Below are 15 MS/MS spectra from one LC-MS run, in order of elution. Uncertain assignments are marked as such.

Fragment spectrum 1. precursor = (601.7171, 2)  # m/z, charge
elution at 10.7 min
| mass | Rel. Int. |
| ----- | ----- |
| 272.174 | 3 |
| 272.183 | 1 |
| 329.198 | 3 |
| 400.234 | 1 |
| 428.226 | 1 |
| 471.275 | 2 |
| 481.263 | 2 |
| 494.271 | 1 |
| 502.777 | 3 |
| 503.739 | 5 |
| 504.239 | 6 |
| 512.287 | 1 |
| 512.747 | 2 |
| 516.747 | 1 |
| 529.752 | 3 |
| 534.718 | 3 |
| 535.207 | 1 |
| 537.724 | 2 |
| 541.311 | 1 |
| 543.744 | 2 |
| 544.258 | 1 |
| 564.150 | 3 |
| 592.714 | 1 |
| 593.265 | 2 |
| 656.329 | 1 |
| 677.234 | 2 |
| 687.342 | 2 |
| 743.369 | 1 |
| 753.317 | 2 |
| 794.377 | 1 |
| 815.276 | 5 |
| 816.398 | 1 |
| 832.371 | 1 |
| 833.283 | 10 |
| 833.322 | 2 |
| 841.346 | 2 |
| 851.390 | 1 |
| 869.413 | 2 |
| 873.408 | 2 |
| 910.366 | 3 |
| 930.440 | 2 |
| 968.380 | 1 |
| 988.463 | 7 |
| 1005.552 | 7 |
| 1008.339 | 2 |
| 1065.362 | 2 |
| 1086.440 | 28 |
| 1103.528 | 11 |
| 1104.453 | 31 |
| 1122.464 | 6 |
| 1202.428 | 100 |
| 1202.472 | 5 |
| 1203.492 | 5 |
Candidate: HGS[Phospho]SDISS[Phospho]PR
Probability correct: 75%
Alternative assignments: HGS[Phospho]SDIS[Phospho]SPR, probability 15%
Protein match: BUD13 homolog (BUD13, Q9BRD0)
Position in protein: 233-242
Assignments (top candidate): prec (1202.43); b8-H3PO4 (833.28); b5 (564.15); y2 (272.17); y8-H3PO4 (910.37); b6 (677.23); y8 (1008.34); y9 (1065.36); y7 (841.35); y7-H3PO4 (743.37); y4-H3PO4 (428.23); y6-H3PO4 (656.33); prec-H2O²⁺ (592.71); y5-H3PO4 (541.31)

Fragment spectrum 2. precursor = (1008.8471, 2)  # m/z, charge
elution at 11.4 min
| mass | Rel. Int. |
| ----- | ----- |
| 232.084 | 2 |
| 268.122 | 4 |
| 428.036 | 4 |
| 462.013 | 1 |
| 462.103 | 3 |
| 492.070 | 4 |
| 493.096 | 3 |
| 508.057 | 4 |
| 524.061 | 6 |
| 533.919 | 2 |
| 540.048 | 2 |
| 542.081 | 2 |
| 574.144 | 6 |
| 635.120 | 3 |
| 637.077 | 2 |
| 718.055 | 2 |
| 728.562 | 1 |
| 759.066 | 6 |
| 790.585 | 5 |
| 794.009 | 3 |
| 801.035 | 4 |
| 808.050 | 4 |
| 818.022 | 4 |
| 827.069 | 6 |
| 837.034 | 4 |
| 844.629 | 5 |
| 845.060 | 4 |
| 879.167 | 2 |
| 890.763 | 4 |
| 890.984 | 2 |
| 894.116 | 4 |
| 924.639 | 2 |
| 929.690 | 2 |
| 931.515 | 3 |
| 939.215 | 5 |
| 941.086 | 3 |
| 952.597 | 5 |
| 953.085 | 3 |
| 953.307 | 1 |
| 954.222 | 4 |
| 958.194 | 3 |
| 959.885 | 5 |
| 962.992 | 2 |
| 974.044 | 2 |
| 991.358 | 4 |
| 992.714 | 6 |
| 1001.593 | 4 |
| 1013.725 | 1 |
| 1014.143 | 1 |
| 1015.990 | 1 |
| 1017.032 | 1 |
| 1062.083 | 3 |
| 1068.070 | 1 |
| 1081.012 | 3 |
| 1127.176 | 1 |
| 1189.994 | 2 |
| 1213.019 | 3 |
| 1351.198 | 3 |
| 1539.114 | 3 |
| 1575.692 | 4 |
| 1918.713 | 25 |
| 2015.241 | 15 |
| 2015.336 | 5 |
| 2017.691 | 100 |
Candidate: HSLDSDEEEDDDDGGSS[Phospho]K
Probability correct: 35%
Alternative assignments: HSLDSDEEEDDDDGGS[Phospho]SK, probability 20%
Assignments (top candidate): no assignments

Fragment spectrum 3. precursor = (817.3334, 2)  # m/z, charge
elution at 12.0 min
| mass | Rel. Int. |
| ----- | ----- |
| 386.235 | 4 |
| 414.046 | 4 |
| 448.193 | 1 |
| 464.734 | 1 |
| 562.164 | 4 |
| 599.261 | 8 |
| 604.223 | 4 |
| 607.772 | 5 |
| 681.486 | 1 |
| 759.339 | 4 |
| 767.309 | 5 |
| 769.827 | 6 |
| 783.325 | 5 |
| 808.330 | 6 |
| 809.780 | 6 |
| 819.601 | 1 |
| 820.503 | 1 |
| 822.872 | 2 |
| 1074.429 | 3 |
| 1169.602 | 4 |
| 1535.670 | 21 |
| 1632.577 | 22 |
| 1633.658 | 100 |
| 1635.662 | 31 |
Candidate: DFEDPYNGPGSS[Phospho]LR
Probability correct: 30%
Alternative assignments: DFEDPYNGPGS[Phospho]SLR, probability 20%; DFEDPY[Phospho]NGPGSSLR, probability 10%
Assignments (top candidate): prec (1633.66); y5 (599.26); prec-H2O²⁺ (808.33); b5 (604.22); b10-H2O (1074.43)

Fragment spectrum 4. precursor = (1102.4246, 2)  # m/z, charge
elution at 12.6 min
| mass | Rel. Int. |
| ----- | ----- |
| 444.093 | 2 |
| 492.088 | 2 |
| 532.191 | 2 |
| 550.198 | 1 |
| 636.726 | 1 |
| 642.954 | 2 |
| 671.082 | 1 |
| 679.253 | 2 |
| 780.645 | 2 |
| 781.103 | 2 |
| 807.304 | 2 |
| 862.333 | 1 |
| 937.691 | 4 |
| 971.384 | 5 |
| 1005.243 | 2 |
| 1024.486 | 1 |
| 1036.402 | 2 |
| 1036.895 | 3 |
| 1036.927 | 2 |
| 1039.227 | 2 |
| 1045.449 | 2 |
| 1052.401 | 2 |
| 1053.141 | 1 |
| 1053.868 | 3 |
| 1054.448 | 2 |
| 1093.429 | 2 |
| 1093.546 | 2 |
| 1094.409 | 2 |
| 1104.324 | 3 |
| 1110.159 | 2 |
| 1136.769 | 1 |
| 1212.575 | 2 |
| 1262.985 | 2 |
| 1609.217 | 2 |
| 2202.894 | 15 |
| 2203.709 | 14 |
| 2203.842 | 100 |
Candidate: KPAQEETEETS[Phospho]SQESAEED
Probability correct: 20%
Alternative assignments: KPAQEETEET[Phospho]SSQESAEED, probability 15%; KPAQEETEETSS[Phospho]QESAEED, probability 10%; KPAQEET[Phospho]EETSSQESAEED, probability 10%
Assignments (top candidate): prec (2203.84); b17²⁺ (971.38); prec-H2O²⁺ (1093.43); y7 (807.30); y5-H2O (532.19); y6 (679.25); y5 (550.20); b15-H2O²⁺ (862.33)

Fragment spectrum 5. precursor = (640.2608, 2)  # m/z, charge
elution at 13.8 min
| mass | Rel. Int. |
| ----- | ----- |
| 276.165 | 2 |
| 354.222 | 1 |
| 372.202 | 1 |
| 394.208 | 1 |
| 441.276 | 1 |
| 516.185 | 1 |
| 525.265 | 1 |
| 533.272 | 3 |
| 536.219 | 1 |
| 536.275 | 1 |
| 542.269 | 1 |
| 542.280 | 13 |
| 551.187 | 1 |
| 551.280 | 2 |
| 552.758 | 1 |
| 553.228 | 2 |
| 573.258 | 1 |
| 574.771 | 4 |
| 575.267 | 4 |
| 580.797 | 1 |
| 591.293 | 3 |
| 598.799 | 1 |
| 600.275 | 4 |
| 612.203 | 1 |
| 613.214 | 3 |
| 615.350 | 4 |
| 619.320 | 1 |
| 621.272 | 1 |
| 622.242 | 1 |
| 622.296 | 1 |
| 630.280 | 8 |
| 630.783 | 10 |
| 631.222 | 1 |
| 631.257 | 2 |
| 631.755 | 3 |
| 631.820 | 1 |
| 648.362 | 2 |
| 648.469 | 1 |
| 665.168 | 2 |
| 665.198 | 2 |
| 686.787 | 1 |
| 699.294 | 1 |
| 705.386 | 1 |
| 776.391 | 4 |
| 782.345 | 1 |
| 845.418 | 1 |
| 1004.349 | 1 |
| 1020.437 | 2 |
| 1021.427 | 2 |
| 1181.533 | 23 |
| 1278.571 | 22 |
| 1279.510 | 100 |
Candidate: SSRS[Phospho]S[Phospho]PELTR
Probability correct: 50%
Alternative assignments: S[Phospho]SRSS[Phospho]PELTR, probability 20%; SS[Phospho]RSS[Phospho]PELTR, probability 15%
Protein match: Serine/arginine repetitive matrix protein 2 (SRRM2, Q9UQ35)
Position in protein: 1690-1699
Assignments (top candidate): prec (1279.51); y5 (615.35); prec-NH3²⁺ (631.76); b5 (665.17); y2 (276.17); y8²⁺ (553.23); prec-H2O²⁺ (631.26); b8 (1004.35); y6 (782.35)

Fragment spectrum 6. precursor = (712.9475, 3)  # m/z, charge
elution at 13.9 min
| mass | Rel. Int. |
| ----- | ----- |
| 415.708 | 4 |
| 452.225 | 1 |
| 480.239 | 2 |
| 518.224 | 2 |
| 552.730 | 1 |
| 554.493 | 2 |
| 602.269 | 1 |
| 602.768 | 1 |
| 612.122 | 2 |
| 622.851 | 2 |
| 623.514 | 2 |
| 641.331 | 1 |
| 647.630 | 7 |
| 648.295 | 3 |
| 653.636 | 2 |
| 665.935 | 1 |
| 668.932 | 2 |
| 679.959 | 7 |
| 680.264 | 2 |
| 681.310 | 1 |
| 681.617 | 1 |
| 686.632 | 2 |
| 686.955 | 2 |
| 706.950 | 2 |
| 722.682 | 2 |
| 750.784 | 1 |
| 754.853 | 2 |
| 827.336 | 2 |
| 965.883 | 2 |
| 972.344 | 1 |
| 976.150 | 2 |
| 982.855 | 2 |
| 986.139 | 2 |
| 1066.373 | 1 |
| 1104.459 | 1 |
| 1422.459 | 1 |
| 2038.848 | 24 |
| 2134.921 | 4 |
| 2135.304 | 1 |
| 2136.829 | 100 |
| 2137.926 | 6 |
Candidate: AS[Phospho]VRGSS[Phospho]EEDEDARTPDR
Probability correct: 25%
Alternative assignments: AS[Phospho]VRGS[Phospho]SEEDEDARTPDR, probability 20%; ASVRGS[Phospho]S[Phospho]EEDEDARTPDR, probability 15%
Assignments (top candidate): prec (2136.83); y7²⁺ (415.71); y8²⁺ (480.24); prec-H2O³⁺ (706.95); y10²⁺+i (602.77); y10²⁺ (602.27); b12 (1422.46)

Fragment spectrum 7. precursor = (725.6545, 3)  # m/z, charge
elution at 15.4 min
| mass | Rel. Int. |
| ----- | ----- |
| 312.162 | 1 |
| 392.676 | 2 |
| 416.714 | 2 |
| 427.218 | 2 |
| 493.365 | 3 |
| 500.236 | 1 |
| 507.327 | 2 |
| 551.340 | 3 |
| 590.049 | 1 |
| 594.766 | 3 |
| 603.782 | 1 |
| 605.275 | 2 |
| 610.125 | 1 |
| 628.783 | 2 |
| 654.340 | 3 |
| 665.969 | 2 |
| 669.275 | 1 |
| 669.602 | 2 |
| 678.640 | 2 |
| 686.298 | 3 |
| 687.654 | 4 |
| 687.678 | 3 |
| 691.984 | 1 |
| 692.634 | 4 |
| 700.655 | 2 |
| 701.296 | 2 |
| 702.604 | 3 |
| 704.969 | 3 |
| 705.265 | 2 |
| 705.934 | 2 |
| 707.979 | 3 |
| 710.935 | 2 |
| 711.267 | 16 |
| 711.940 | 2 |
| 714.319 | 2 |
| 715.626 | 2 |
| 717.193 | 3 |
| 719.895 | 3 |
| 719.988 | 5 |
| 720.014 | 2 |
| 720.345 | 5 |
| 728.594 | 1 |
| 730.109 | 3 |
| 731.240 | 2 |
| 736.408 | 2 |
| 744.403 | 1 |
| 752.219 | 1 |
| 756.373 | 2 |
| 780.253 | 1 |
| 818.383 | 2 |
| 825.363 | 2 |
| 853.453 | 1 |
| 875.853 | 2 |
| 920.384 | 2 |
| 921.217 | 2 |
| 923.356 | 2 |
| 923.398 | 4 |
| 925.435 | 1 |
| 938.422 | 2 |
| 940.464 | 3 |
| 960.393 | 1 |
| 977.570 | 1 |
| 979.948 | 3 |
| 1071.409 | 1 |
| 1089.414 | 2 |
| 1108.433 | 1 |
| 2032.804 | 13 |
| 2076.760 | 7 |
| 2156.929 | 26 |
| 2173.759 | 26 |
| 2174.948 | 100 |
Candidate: ESLSTHTS[Phospho]PSQSPNSVHGSR
Probability correct: 35%
Alternative assignments: ESLS[Phospho]THTSPSQSPNSVHGSR, probability 35%; ESLST[Phospho]HTSPSQSPNSVHGSR, probability 10%; ESLSTHT[Phospho]SPSQSPNSVHGSR, probability 5%
Protein match: Rabenosyn-5 (RBSN, Q9H1K0)
Position in protein: 208-227
Assignments (top candidate): prec (2174.95); prec-NH3³⁺ (719.99); y17²⁺ (923.40); y18²⁺ (979.95); y9 (940.46); y8²⁺ (427.22); b8 (923.36); y7 (756.37); b13-H2O²⁺ (701.30); b17-NH3²⁺ (920.38); b10-H2O (1089.41); b8-H3PO4 (825.36); b5-H2O (500.24)

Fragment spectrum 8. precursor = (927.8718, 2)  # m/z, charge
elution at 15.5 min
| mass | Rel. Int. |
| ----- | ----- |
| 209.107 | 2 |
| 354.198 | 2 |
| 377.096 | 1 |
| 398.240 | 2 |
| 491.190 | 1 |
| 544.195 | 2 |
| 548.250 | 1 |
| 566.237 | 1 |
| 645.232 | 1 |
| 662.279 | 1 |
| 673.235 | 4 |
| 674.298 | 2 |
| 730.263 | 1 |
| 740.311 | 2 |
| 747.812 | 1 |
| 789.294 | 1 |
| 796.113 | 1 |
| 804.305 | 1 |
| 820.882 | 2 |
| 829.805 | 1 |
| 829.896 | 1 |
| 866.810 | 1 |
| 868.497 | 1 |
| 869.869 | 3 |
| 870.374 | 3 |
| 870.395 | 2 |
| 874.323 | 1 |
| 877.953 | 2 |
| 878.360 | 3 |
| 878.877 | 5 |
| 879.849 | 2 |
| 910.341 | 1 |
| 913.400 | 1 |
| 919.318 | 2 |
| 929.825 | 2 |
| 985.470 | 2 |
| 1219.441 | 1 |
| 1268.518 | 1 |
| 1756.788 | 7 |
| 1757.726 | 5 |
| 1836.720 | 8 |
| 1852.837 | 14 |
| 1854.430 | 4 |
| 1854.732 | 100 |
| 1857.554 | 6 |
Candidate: AHS[Phospho]PAEGASVESSS[Phospho]PGPK
Probability correct: 50%
Alternative assignments: AHS[Phospho]PAEGASVESS[Phospho]SPGPK, probability 15%; AHS[Phospho]PAEGASVES[Phospho]SSPGPK, probability 15%; AHS[Phospho]PAEGAS[Phospho]VESSSPGPK, probability 10%
Protein match: Folliculin (FLCN, Q8NFG4)
Position in protein: 60-77
Assignments (top candidate): prec (1854.73); prec-H3PO4²⁺ (878.88); b6 (673.24); b5 (544.20); y15²⁺ (740.31); b2 (209.11); y4 (398.24); b7 (730.26)

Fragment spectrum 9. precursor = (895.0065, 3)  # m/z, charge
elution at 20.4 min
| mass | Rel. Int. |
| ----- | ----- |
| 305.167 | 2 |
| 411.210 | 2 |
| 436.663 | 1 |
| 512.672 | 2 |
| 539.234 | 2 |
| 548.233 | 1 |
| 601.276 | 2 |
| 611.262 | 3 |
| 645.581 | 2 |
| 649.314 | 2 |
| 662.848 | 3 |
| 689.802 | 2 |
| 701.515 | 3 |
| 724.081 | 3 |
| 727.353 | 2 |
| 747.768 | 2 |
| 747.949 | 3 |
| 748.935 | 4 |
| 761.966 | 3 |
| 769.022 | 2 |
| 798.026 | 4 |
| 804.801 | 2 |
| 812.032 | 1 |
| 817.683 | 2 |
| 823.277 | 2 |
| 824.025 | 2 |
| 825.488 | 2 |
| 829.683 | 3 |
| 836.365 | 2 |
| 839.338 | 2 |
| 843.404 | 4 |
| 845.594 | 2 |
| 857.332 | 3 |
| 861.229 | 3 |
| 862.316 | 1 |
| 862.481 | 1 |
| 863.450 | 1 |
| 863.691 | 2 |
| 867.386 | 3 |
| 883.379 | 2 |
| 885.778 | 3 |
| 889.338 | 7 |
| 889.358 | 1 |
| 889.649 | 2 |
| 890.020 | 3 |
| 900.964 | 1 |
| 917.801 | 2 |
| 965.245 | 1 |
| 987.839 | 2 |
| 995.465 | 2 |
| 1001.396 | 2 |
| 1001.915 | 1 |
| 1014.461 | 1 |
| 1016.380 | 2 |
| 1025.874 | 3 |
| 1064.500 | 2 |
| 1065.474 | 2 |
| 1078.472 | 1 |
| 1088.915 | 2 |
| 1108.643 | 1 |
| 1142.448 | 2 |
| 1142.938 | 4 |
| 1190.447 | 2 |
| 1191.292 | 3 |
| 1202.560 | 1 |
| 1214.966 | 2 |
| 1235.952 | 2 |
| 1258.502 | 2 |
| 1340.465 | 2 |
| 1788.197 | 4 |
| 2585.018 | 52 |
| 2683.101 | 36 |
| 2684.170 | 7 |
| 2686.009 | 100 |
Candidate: RGSQS[Phospho]DEDS[Phospho]C[Carbamidomethyl]SLHSQTLSEDER
Probability correct: 40%
Alternative assignments: RGS[Phospho]QSDEDS[Phospho]C[Carbamidomethyl]SLHSQTLSEDER, probability 20%; RGSQS[Phospho]DEDSC[Carbamidomethyl]S[Phospho]LHSQTLSEDER, probability 15%; RGS[Phospho]QSDEDSC[Carbamidomethyl]S[Phospho]LHSQTLSEDER, probability 10%
Protein match: BLOC-2 complex member HPS5 (HPS5, Q9UPZ3)
Position in protein: 459-480
Assignments (top candidate): prec-NH3³⁺ (889.34); y19-H3PO4²⁺ (1142.94); b8-H3PO4 (857.33); y10²⁺ (601.28); b14-H3PO4²⁺ (804.80); y9 (1064.50); b15²⁺ (917.80); b17-NH3²⁺ (1016.38); b4-H2O (411.21); b20²⁺ (1190.45); b9-H3PO4²⁺ (512.67); y21-H3PO4²⁺ (1214.97); b7-NH3 (823.28); y11-NH3²⁺ (649.31); y4 (548.23)

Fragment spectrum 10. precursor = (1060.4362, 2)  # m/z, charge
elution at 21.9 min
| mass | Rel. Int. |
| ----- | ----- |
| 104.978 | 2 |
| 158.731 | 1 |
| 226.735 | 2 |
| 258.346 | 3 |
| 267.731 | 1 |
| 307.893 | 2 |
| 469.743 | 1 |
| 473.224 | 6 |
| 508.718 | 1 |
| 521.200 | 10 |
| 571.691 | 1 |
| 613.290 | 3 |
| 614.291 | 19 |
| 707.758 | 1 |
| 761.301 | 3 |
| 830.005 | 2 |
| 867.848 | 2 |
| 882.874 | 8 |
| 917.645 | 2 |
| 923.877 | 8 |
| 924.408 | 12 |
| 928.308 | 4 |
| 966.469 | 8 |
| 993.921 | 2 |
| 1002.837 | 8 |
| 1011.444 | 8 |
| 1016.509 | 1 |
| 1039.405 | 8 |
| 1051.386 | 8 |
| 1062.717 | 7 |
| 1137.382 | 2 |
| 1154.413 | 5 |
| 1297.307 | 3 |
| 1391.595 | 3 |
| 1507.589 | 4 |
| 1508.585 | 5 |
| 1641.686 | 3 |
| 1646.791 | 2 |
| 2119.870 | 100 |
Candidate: C[Carbamidomethyl]LPTSDSS[Phospho]PEPQQPPEDR
Probability correct: 75%
Alternative assignments: C[Carbamidomethyl]LPTSDS[Phospho]SPEPQQPPEDR, probability 5%
Protein match: Centrosomal protein of 131 kDa (CEP131, Q9UPN4)
Position in protein: 410-427
Assignments (top candidate): prec (2119.87); prec-H3PO4²⁺ (1011.44); y16²⁺ (923.88); y8 (966.47); b13+i (1508.59); b10 (1154.41); b8 (928.31); b13 (1507.59); y5 (613.29); b7 (761.30)

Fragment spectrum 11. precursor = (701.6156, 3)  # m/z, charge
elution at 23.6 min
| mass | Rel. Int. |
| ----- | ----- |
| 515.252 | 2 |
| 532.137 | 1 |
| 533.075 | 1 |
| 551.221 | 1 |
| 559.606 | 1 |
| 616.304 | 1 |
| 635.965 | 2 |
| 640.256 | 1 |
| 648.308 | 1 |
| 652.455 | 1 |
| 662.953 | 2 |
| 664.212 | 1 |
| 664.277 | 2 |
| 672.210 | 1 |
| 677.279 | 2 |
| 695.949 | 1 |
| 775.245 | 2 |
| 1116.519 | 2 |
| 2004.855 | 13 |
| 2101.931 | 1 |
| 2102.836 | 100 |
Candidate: [Acetyl]-AAGGDHGS[Phospho]PDSYRS[Phospho]PLASR
Probability correct: 30%
Alternative assignments: [Acetyl]-AAGGDHGS[Phospho]PDSY[Phospho]RSPLASR, probability 10%; [Acetyl]-AAGGDHGS[Phospho]PDSYRSPLAS[Phospho]R, probability 10%
Assignments (top candidate): prec (2102.84); y9 (1116.52); y8²⁺ (515.25); b8 (775.25); b6 (551.22); prec-NH3³⁺ (695.95); y17³⁺ (640.26)

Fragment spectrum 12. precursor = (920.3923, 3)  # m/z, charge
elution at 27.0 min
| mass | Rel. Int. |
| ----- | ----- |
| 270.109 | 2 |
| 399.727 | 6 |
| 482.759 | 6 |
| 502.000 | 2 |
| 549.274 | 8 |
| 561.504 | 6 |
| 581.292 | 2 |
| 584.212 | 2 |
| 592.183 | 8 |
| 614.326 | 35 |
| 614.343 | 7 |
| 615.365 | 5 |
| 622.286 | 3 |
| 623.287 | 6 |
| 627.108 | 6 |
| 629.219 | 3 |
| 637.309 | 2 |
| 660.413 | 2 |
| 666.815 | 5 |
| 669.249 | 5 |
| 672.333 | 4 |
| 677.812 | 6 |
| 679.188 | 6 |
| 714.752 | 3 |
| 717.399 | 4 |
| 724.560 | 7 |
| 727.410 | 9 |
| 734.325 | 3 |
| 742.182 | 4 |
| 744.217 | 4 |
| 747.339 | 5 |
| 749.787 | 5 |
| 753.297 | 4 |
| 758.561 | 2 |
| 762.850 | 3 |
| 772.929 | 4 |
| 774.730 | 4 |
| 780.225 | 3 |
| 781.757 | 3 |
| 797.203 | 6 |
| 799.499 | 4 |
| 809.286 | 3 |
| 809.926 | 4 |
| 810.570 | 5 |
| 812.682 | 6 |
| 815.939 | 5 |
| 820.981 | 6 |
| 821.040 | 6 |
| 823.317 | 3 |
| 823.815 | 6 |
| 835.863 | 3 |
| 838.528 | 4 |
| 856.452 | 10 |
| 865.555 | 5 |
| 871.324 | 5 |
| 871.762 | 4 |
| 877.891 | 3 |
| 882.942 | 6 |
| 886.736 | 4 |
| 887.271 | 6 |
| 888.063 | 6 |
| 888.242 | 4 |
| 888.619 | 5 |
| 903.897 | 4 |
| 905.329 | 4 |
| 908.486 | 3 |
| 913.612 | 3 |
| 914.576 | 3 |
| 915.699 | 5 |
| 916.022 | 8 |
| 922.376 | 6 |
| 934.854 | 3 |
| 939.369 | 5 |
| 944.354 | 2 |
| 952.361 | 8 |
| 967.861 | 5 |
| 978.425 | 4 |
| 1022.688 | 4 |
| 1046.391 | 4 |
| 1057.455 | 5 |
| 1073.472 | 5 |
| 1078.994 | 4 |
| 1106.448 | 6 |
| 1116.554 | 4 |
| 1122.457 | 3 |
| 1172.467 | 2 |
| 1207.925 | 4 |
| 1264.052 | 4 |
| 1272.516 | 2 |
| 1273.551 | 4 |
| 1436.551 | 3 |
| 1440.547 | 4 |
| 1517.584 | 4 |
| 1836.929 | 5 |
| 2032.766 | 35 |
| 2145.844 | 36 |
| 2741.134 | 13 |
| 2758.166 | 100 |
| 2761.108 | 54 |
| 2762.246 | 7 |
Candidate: S[Phospho]QTTTERDSDTDVEEEELPVENR
Probability correct: 45%
Alternative assignments: none
Assignments: b18 (2145.84); y5 (614.33); b17 (2032.77); y7 (856.45); y6 (727.41); b16²⁺ (952.36); b13-H2O²⁺ (749.79); b14²⁺ (823.32); y10²⁺ (622.29)

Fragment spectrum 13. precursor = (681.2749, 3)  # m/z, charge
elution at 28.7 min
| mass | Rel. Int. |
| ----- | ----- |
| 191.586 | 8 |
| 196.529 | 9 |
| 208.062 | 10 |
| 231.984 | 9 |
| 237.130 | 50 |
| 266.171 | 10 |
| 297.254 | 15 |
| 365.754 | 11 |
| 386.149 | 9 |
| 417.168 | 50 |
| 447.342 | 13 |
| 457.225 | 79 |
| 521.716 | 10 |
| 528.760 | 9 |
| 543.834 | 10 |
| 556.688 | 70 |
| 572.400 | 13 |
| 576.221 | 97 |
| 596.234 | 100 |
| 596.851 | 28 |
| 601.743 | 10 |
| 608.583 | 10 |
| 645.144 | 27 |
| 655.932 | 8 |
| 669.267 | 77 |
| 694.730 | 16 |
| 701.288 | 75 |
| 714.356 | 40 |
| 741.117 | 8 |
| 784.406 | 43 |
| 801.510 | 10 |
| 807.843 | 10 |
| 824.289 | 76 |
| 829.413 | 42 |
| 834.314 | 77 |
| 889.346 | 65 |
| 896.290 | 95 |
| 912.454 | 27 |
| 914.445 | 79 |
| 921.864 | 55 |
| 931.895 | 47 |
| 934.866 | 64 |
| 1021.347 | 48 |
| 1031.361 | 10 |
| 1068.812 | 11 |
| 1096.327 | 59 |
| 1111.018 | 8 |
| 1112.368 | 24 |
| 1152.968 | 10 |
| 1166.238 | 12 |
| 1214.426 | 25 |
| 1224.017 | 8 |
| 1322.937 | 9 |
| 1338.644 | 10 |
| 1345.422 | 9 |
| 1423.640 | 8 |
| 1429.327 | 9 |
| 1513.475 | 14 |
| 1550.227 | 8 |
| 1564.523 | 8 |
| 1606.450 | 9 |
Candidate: YTIGHAWTTDY[Phospho]GC[Carbamidomethyl]SDSK
Probability correct: 90%
Alternative assignments: none
Share of listed intensity explained: 27%
Cleavages seen: 5 of 16
Protein match: Prolyl endopeptidase (PREP, P48147)
Position in protein: 589-605
Assignments: y5 (596.23); y7 (896.29); y14-NH3²⁺ (824.29); y9²⁺ (556.69); y15²⁺ (889.35); b7 (829.41); b8-H2O (912.45); y9 (1112.37)

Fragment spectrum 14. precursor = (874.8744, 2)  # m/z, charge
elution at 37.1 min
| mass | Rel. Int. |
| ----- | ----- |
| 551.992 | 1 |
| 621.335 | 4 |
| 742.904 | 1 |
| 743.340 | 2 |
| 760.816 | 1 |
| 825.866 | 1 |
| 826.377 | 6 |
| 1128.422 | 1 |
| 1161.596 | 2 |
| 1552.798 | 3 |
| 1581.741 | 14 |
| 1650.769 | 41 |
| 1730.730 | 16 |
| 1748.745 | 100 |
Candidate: S[Phospho]PRS[Phospho]PQLSDFGLER
Probability correct: 55%
Alternative assignments: none
Assignments: prec (1748.75); y13 (1581.74); y5 (621.34); y10 (1161.60); b9 (1128.42)

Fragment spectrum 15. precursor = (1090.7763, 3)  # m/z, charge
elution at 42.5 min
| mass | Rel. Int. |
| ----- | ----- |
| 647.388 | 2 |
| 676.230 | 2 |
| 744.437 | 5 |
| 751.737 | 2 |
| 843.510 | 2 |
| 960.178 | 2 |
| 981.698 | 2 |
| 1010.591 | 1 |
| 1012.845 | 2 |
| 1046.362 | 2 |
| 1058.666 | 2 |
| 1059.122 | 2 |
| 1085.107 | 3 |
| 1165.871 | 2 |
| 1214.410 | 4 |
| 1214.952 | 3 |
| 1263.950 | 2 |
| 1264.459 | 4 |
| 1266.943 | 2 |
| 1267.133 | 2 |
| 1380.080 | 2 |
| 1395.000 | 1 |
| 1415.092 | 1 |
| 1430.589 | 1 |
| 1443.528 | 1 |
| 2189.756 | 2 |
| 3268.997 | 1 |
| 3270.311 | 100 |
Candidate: TDEVPAGGSRS[Phospho]EAEDEDDEDY[Phospho]VPYVPLR
Probability correct: 15%
Alternative assignments: TDEVPAGGS[Phospho]RSEAEDEDDEDY[Phospho]VPYVPLR, probability 15%; T[Phospho]DEVPAGGSRSEAEDEDDEDY[Phospho]VPYVPLR, probability 10%; T[Phospho]DEVPAGGSRS[Phospho]EAEDEDDEDYVPYVPLR, probability 5%
Assignments (top candidate): prec (3270.31); y6 (744.44); b22²⁺+i (1264.46); b21²⁺ (1214.41); b22-H3PO4²⁺ (1214.95); prec-NH3³⁺ (1085.11); y5 (647.39); y7 (843.51); b22²⁺ (1263.95); b25²⁺ (1443.53)

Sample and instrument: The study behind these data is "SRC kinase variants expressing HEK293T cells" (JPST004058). Sample species: Homo sapiens. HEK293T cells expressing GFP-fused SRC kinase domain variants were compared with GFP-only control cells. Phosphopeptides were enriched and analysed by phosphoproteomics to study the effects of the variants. Conditions of this sample: strain: HEK293T; material: cell lysate; extract: TiO2 phosphopeptide enrichment. Proteins were digested with trypsin.